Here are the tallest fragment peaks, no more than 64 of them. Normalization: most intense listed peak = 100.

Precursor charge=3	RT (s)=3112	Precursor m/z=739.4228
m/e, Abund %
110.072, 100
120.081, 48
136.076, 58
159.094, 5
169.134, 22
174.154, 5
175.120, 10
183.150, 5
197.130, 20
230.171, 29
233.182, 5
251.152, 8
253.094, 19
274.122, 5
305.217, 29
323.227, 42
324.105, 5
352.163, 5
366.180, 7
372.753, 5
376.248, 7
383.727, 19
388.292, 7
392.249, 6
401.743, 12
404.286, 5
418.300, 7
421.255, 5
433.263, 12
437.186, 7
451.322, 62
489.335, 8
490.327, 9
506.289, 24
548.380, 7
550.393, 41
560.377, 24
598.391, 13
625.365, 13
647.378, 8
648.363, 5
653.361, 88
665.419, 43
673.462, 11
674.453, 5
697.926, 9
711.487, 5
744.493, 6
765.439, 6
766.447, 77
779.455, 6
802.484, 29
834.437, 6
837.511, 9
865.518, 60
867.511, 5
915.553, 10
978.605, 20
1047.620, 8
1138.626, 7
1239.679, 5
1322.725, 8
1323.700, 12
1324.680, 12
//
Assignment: [TMTpro]-SNFLVLC[Carbamidomethyl]YLHDVK[TMTpro]
Confidence in the match: almost certain
Modified residues: a TMTpro tag on the N-terminus, carbamidomethylation on C7 and a TMTpro tag on K13
Chemical formula: C90[13C]14H164N20[15N]4O26S
Mass error: +6.5 ppm
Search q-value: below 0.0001
Protein: Prolyl endopeptidase (Prep, Q9QUR6)
Protein positions: 346-358
Precursor neutral mass: 2215.247 Da
Order not shown by the fragments: none
Peak annotations:
- H immonium, 110.072
- F immonium, 120.081
- Y immonium, 136.076
- internal-LH, 251.152
- internal-HD, 253.094
- internal-LC[Carbamidomethyl], 274.122
- tag ion, 305.217
- internal-C[Carbamidomethyl]Y, 324.105
- internal-HDV, 352.163
- internal-LHD, 366.180
- b1, 392.249
- y4++, 401.743
- internal-LC[Carbamidomethyl]Y, 437.186
- y1, 451.322
- b2, 506.289
- y2, 550.393
- a3, 625.365
- b3, 653.361
- y3, 665.419
- b4, 766.447
- y4, 802.484
- b5, 865.518
- y5, 915.553
- b6, 978.605
- b7, 1138.626

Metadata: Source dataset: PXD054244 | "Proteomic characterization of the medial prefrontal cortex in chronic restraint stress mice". Species: Mus musculus. Sample details: material: medial prefrontal cortex. Protease used: trypsin. Spectra were acquired on Orbitrap Fusion Lumos.